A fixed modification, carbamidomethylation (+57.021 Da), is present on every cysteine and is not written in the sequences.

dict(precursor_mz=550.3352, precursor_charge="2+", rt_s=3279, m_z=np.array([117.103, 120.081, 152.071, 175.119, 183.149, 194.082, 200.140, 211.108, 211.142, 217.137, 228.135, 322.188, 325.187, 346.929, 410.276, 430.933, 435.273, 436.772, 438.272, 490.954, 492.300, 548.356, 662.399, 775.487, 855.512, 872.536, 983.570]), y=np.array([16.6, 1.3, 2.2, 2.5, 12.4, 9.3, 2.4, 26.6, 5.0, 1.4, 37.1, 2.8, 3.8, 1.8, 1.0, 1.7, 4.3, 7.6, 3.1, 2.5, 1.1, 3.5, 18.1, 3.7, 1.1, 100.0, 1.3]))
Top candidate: VQPINLIFR - 0.99
Modifications: none | Calculated mass: 1098.6550 Da | Precursor error: +0.8 ppm | Backbone bonds with an ion: 7 of 8 | Source protein: Small nuclear ribonucleoprotein E (SNRPE, P62304) | Residues: 15-23 | Measured neutral mass: 1098.656 Da
Annotation: y(1) (175.119); y(2) (322.188); y(3) (435.273); y(4) (548.356); y(5) (662.399); y(6) (775.487); y(7) (872.536); y(7)^2+ (436.772); b(2) (228.135); b(3) (325.187); b(4) (438.272); y(7)-NH3 (855.512); y(8)-NH3 (983.570); b(2)-NH3 (211.108); a(2) (200.140); a(4) (410.276); internal PI-CO (183.149); internal PI (211.142); Imm-F (120.081)

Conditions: The sample material stems from Homo sapiens. Fragmentation type: HCD.